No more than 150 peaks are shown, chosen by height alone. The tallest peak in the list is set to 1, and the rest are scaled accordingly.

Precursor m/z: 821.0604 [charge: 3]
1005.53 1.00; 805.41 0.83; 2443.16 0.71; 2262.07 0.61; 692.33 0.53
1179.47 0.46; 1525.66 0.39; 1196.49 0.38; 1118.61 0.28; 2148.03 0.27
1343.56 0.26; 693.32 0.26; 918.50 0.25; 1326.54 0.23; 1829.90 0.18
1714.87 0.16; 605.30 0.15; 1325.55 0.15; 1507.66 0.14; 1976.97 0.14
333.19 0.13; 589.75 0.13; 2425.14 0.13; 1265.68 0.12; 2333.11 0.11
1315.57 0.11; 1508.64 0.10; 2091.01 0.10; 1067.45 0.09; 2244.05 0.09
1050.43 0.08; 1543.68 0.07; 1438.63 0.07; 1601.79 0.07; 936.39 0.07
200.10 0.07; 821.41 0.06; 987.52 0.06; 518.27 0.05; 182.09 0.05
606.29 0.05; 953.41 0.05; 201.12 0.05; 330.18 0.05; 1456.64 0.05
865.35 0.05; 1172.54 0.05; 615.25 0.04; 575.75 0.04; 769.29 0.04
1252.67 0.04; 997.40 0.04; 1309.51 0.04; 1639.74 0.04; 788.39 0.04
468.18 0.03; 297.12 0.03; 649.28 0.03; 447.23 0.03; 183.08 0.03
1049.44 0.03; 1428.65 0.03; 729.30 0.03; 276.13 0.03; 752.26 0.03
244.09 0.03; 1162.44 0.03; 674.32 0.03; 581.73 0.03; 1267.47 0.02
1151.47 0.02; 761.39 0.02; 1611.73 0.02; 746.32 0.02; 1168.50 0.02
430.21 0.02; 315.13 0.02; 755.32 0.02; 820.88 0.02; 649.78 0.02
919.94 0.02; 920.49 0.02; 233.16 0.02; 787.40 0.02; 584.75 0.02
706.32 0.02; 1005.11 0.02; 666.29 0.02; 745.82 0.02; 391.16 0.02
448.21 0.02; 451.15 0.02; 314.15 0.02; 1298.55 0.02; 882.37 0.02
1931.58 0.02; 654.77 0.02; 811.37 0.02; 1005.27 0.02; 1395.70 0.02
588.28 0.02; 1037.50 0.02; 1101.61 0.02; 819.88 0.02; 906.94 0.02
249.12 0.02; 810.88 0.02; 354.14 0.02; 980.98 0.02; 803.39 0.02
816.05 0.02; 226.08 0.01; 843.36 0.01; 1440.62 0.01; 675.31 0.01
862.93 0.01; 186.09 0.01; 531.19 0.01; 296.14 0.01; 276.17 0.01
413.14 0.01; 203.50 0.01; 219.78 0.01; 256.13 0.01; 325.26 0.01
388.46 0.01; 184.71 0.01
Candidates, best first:
1) QANGNFDIANEFISILSSANGTR plus a sodium ion in place of a proton (+21.982 Da), site not determined | strong
Protein match: Nucleoporin NIC96 (NIC96, P34077)
Protein positions: 227-249
Organism: Saccharomyces cerevisiae
Neutral mass: 2460.159 Da
Annotation: 182.09 -> b2-H2O, 183.08 -> b2-NH3, 186.09 -> internal AN, 200.10 -> b2, 201.12 -> internal IS, 226.08 -> internal NE-H2O, 244.09 -> internal NE, 276.17 -> y2, 296.14 -> b3-H2O, 297.12 -> b3-NH3, 314.15 -> b3, 315.13 -> internal ANE, 333.19 -> y3, 354.14 -> b4-NH3, 391.16 -> internal NEF, 430.21 -> y4-NH3, 447.23 -> y4, 468.18 -> b5-NH3, 518.27 -> y5, 588.28 -> y6-NH3, 605.30 -> y6, 615.25 -> b6-NH3, 674.32 -> y7-H2O, 675.31 -> y7-NH3, 692.33 -> y7, 752.26 -> b7-NH3, 769.29 -> b7, 787.40 -> y8-H2O, 788.39 -> y8-NH3, 805.41 -> y8, 865.35 -> b8-NH3, 882.37 -> b8, 906.94 -> y17-NH3 2+, 918.50 -> y9, 936.39 -> b9-NH3, 953.41 -> b9, 987.52 -> y10-H2O, 1005.53 -> y10, 1037.50 -> y19-NH3 2+, 1049.44 -> b10-H2O, 1050.43 -> b10-NH3, 1067.45 -> b10, 1118.61 -> y11, 1168.50 -> a11, 1179.47 -> b11-NH3, 1196.49 -> b11, 1265.68 -> y12, 1315.57 -> a12, 1325.55 -> b12-H2O, 1326.54 -> b12-NH3, 1343.56 -> b12, 1428.65 -> a13, 1438.63 -> b13-H2O, 1456.64 -> b13, 1525.66 -> b14-H2O, 1543.68 -> b14, 1639.74 -> b15-NH3, 1829.90 -> y17, 1976.97 -> y18, 2091.01 -> y19, 2148.03 -> y20, 2244.05 -> y21-H2O, 2262.07 -> y21, 2333.11 -> y22

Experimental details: In terms of species, the sample is from Saccharomyces cerevisiae. Recorded for this sample: material: affinity pull-down eluate. The protease here was trypsin. The spectra were recorded on Orbitrap Fusion Lumos. Charge deconvolution was applied to those fragments whose charge was readable.